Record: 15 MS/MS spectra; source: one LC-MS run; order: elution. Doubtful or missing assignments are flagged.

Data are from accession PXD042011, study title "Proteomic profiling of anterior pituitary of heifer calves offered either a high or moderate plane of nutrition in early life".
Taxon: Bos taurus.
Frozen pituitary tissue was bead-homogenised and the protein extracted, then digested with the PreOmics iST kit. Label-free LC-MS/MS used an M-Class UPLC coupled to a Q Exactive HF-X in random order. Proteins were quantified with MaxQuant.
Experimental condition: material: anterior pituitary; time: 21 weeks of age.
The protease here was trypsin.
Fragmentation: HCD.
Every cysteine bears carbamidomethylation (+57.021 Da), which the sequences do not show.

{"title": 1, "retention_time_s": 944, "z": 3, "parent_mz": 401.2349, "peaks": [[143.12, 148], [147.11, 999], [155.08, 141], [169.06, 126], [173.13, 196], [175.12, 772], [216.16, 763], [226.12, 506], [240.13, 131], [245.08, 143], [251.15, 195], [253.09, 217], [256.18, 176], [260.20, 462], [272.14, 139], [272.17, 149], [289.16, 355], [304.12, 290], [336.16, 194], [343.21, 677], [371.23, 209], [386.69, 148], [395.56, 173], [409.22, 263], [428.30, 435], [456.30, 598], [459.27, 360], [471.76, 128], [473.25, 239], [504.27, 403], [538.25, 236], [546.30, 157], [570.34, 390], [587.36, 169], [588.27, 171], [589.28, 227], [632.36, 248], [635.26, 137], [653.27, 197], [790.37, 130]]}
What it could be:
  RVSINKDELK (prob. 99%)
Monoisotopic mass: 1200.6826 Da
Matched intensity: 42%
Backbone bonds with an ion: 7 of 9
Source protein: Negative elongation factor complex member C/D (NELFCD, F1MW69)
Residues: 374-383
Precursor neutral mass: 1200.683 Da
Peak assignments:
- y(1), 147.11
- b(2), 256.18
- y(2), 260.20
- b(3), 343.21
- y(3)-H2O, 371.23
- p-NH3+++, 395.56
- a(4), 428.30
- b(4), 456.30
- b(8)++, 471.76
- y(4), 504.27
- b(5), 570.34
- y(5), 632.36

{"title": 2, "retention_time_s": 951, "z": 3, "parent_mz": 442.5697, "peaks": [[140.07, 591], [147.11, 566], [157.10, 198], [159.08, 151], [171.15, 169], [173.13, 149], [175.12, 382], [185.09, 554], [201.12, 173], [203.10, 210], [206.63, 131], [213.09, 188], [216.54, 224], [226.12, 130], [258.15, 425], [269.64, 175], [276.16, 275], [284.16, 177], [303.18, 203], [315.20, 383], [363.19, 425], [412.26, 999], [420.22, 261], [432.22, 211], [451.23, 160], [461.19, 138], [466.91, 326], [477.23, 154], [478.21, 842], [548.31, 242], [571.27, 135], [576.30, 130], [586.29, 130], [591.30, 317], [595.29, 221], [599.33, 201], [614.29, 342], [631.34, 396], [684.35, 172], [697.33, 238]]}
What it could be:
  ETPSKEELPPAK (prob. 90%)
Monoisotopic mass: 1324.6874 Da
Matched intensity: 28%
Backbone bonds with an ion: 4 of 11
Source protein: Microtubule associated protein 1B (MAP1B, A0A3Q1MTY6)
Residues: 604-615
Precursor neutral mass: 1324.687 Da
Peak assignments:
- y(1), 147.11
- y(2)-NH3, 201.12
- a(2), 203.10
- y(4)++, 206.63
- b(2)-H2O, 213.09
- y(3), 315.20
- y(4), 412.26
- y(10)++, 548.31
- int(PSKEE), 571.27
- int(PSKEEL), 684.35

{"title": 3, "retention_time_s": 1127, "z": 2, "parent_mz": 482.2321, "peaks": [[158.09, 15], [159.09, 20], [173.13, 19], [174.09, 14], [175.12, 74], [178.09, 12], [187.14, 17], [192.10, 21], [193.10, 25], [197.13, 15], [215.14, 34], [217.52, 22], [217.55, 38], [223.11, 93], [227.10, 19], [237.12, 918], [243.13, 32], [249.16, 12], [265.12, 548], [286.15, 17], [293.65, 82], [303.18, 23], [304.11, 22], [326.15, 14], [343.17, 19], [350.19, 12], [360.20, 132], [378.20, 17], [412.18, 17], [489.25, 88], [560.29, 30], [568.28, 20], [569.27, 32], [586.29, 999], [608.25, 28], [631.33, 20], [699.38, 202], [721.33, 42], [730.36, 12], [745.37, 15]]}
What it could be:
  LEISGCER (prob. 90%)
Monoisotopic mass: 962.4491 Da
Matched intensity: 6%
Backbone bonds with an ion: 3 of 7
Source protein: Methylated-DNA--protein-cysteine methyltransferase (MGMT, A0AAA9TBD1)
Residues: 155-162
Precursor neutral mass: 962.450 Da
Peak assignments:
- y(1)-NH3, 158.09
- y(1), 175.12
- a(2), 215.14
- b(2), 243.13
- y(2)-H2O, 286.15
- y(5), 608.25
- y(6), 721.33

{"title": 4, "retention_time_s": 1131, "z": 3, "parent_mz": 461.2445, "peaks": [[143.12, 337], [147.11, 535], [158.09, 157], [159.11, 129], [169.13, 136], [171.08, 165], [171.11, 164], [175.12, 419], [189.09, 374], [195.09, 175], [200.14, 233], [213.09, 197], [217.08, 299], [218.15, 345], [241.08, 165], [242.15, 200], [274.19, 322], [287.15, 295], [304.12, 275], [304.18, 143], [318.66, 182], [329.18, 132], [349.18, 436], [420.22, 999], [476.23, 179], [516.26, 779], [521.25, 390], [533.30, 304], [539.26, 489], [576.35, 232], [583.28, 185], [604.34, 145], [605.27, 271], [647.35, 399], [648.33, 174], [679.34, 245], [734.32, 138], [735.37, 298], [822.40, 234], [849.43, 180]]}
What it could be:
  SAHATAPVNIASSR (prob. 99%)
Monoisotopic mass: 1380.7110 Da
Matched intensity: 37%
Backbone bonds with an ion: 7 of 13
Source protein: Serine/arginine repetitive matrix 2 (SRRM2, A0A3Q1M0D6)
Residues: 2325-2338
Precursor neutral mass: 1380.712 Da
Peak assignments:
- y(1)-NH3, 158.09
- y(1), 175.12
- b(7)++, 318.66
- y(3), 349.18
- y(4), 420.22
- b(6)-H2O, 521.25
- y(5), 533.30
- b(6), 539.26
- y(6), 647.35
- b(8), 735.37
- b(9), 849.43

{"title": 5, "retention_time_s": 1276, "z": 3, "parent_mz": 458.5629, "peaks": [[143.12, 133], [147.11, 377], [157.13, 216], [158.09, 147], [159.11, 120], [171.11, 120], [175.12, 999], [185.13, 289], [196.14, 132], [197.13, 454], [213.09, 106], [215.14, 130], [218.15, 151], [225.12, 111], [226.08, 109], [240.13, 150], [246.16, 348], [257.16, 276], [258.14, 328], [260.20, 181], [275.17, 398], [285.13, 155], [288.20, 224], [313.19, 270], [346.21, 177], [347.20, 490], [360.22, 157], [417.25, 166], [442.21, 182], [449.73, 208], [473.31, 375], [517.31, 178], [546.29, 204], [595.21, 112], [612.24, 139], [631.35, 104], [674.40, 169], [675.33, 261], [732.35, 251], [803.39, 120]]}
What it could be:
  ENDDRLNGLTAR (prob. 90%)
Monoisotopic mass: 1372.6695 Da
Matched intensity: 27%
Backbone bonds with an ion: 5 of 11
Source protein: Laminin subunit alpha-2 (LAMA2, F1MMT2)
Residues: 1996-2007
Precursor neutral mass: 1372.667 Da
Peak assignments:
- y(1)-NH3, 158.09
- y(1), 175.12
- b(2)-H2O, 226.08
- y(2), 246.16
- y(3), 347.20
- y(5), 517.31
- b(5)-H2O, 612.24
- y(6), 631.35

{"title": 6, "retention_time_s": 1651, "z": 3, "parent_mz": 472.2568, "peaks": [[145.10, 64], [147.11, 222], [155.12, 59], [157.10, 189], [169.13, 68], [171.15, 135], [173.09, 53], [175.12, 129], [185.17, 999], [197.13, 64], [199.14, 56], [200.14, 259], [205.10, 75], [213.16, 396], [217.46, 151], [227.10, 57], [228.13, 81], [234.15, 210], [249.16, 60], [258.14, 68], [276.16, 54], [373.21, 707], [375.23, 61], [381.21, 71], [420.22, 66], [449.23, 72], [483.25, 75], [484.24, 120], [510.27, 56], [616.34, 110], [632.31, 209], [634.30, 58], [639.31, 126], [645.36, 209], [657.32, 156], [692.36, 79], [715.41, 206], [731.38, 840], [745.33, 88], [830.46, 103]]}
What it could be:
  EIREELPVNTSK (prob. 90%)
Monoisotopic mass: 1413.7464 Da
Matched intensity: 15%
Backbone bonds with an ion: 5 of 11
Source protein: Metadherin (MTDH, A0A3Q1MQI0)
Residues: 499-510
Precursor neutral mass: 1413.749 Da
Peak assignments:
- y(1), 147.11
- y(2), 234.15
- y(4), 449.23
- b(4)-H2O, 510.27
- b(5)-H2O, 639.31
- y(6), 645.36
- b(5), 657.32

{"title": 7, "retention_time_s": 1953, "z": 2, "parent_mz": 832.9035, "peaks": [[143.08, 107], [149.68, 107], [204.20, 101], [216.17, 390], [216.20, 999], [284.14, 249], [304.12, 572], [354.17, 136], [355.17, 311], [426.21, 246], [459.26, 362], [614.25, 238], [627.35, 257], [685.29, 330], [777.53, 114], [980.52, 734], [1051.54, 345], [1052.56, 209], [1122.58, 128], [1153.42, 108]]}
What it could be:
  GSDPWAAPQQPAPSAGK (prob. 90%)
Monoisotopic mass: 1663.7954 Da
Matched intensity: 51%
Backbone bonds with an ion: 5 of 16
Source protein: Epsin 2 (EPN2, A0A3Q1MSK9)
Residues: 411-427
Precursor neutral mass: 1663.792 Da
Peak assignments:
- int(PQQ), 354.17
- int(PWA), 355.17
- int(PWAA), 426.21
- y(5), 459.26
- b(6), 614.25
- y(7), 627.35
- b(7), 685.29
- y(10), 980.52
- y(11), 1051.54
- y(12), 1122.58

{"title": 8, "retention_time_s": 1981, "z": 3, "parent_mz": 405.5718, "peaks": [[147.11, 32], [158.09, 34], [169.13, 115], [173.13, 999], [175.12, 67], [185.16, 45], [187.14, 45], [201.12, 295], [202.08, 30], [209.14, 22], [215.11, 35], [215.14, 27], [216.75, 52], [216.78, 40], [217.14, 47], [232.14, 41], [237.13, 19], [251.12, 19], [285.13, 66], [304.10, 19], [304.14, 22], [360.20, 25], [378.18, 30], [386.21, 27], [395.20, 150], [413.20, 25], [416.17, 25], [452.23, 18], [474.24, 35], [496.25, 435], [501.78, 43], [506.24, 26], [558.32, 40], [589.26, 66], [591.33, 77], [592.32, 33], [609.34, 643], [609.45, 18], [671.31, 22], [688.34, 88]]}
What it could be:
  VLSRLPYGPGR (prob. 90%)
Monoisotopic mass: 1213.6931 Da
Matched intensity: 9%
Backbone bonds with an ion: 5 of 10
Source protein: Secretogranin-2 (SCG2, P20616)
Residues: 458-468
Precursor neutral mass: 1213.694 Da
Peak assignments:
- y(1)-NH3, 158.09
- y(1), 175.12
- a(2), 185.16
- y(2)-NH3, 215.11
- y(2), 232.14
- y(4), 386.21
- y(9)++, 501.78
- y(10)++, 558.32
Probably co-isolated: LMFHVDNGAGR (3+), giving y(4) 360.20, y(5) 474.24, y(6) 589.26, y(7) 688.34

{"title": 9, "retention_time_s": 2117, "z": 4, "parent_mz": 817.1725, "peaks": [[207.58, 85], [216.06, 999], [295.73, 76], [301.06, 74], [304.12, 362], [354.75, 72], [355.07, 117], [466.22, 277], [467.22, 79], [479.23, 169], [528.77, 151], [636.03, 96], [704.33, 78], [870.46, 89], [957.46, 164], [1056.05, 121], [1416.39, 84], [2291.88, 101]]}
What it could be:
  HRGDPPPAEVVGSSASGVQADREELVQPRPK (prob. 60%)
Precursor neutral mass: 3264.661 Da
Peak assignments:
- b(4), 466.22
- b(9)++, 479.23
- b(10)++, 528.77
- b(9), 957.46
- y(20)++, 1056.05

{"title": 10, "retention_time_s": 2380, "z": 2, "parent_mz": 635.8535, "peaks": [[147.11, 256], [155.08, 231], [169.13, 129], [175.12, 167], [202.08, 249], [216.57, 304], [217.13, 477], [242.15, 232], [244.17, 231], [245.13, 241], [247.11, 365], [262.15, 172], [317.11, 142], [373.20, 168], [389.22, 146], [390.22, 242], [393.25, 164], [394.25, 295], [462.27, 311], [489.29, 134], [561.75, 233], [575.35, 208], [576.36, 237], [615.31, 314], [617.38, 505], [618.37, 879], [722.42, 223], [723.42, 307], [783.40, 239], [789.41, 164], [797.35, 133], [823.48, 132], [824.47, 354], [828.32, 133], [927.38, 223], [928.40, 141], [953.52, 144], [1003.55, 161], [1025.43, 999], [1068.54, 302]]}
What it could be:
  GPLTISAQENIK (prob. 90%)
Monoisotopic mass: 1269.6929 Da
Matched intensity: 8%
Backbone bonds with an ion: 4 of 11
Source protein: Intersectin-1 (ITSN1, A0A3Q1LQU1)
Residues: 730-741
Precursor neutral mass: 1269.692 Da
Peak assignments:
- y(1), 147.11
- b(2), 155.08
- y(7), 789.41
- y(9), 1003.55
Probably co-isolated: SNDETFITVSR (2+), giving y(1) 175.12, b(2) 202.08, y(2) 262.15, b(3) 317.11, y(4) 462.27, y(5) 575.35, y(6) 722.42

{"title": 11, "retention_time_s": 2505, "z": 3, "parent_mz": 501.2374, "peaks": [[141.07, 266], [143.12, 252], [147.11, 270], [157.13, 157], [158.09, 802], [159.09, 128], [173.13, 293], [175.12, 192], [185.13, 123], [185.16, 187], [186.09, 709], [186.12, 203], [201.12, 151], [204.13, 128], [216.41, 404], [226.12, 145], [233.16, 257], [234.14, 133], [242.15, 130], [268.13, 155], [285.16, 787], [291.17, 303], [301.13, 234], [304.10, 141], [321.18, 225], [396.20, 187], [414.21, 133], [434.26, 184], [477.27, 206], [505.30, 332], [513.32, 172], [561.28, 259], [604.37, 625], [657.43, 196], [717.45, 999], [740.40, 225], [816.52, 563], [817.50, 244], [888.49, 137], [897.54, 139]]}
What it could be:
  HYLFYDGESVSGK (prob. 99%)
Monoisotopic mass: 1500.6885 Da
Matched intensity: 17%
Backbone bonds with an ion: 7 of 12
Source protein: Vacuolar protein sorting-associated protein 26A (VPS26A, Q0VD53)
Residues: 39-51
Precursor neutral mass: 1500.690 Da
Peak assignments:
- y(1), 147.11
- y(2)-H2O, 186.12
- y(2), 204.13
- y(3), 291.17
- b(2), 301.13
- b(3)-H2O, 396.20
- b(3), 414.21
- y(5), 477.27
- b(4), 561.28

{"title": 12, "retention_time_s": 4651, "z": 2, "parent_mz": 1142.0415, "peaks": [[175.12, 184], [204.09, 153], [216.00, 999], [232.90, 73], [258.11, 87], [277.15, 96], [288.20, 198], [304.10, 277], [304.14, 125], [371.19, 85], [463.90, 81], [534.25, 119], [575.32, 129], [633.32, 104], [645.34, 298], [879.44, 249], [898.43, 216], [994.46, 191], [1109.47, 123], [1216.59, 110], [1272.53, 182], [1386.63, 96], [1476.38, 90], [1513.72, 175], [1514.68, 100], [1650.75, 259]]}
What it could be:
  YLEQVHQLYDDSFPMEIR (prob. 99%)
Monoisotopic mass: 2282.0678 Da
Matched intensity: 44%
Backbone bonds with an ion: 9 of 17
Source protein: Signal transducer and activator of transcription (STAT1, A0A3Q1ME65)
Residues: 82-99
Precursor neutral mass: 2282.068 Da
Peak assignments:
- y(1), 175.12
- int(EQ), 258.11
- b(2), 277.15
- y(2), 288.20
- b(4), 534.25
- b(5), 633.32
- y(5), 645.34
- y(7), 879.44
- b(7), 898.43
- y(8), 994.46
- b(11)-H2O, 1386.63
- y(13), 1650.75

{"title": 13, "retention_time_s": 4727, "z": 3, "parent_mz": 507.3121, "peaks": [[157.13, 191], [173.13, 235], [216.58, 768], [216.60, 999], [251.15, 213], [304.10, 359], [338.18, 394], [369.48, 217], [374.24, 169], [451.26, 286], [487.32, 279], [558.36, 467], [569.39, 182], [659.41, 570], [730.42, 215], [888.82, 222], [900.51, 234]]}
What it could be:
  LSHLPLSLTALNLK (prob. 90%)
Monoisotopic mass: 1518.9134 Da
Matched intensity: 47%
Backbone bonds with an ion: 6 of 13
Source protein: Leucine-rich repeat-containing protein 1 (LRRC1, A0A3Q1LTV0)
Residues: 370-383
Precursor neutral mass: 1518.914 Da
Peak assignments:
- a(2), 173.13
- int(HL), 251.15
- b(3), 338.18
- y(3), 374.24
- b(4), 451.26
- y(4), 487.32
- y(5), 558.36
- y(6), 659.41
- b(7)-H2O, 730.42

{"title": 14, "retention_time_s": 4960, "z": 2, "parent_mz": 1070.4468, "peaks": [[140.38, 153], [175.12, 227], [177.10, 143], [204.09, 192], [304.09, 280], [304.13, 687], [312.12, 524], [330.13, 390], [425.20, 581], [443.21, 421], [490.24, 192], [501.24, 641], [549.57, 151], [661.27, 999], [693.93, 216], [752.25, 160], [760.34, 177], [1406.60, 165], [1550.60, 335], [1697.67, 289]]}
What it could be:
  (+42.01)-ADTIFGSGCDQWVCPNDR (prob. 90%)
Monoisotopic mass: 2138.8786 Da
Matched intensity: 66%
Backbone bonds with an ion: 7 of 17
Source protein: Rab effector Noc2 (RPH3AL, Q58D79)
Residues: 2-19
Precursor neutral mass: 2138.879 Da
Peak assignments:
- y(1), 175.12
- b(3)-H2O, 312.12
- b(3), 330.13
- b(4)-H2O, 425.20
- b(4), 443.21
- y(4), 501.24
- y(5), 661.27
- y(6), 760.34
- y(13), 1550.60
- y(14), 1697.67

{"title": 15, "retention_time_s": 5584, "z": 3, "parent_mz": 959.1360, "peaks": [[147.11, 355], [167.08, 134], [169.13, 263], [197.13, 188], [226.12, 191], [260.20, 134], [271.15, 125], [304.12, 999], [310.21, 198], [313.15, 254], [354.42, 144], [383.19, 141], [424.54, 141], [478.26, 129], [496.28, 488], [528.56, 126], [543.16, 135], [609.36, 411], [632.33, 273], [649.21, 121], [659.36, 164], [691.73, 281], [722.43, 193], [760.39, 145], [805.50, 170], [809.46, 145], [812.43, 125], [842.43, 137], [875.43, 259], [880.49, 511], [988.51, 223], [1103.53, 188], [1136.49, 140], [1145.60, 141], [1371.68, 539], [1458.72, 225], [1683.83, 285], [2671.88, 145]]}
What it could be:
  RNPQLLSAPSFSLDDMDLDTGPGGMLK (prob. 90%)
Monoisotopic mass: 2874.3892 Da
Matched intensity: 30%
Backbone bonds with an ion: 11 of 26
Source protein: Rho guanine nucleotide exchange factor 16 (ARHGEF16, A0AAF6DLE6)
Residues: 119-145
Precursor neutral mass: 2874.386 Da
Peak assignments:
- y(1), 147.11
- y(2), 260.20
- b(2), 271.15
- int(TGPG), 313.15
- y(7), 659.36
- b(6), 722.43
- y(8), 760.39
- b(7), 809.46
- y(9), 875.43
- b(8), 880.49
- y(10), 988.51
- y(11), 1103.53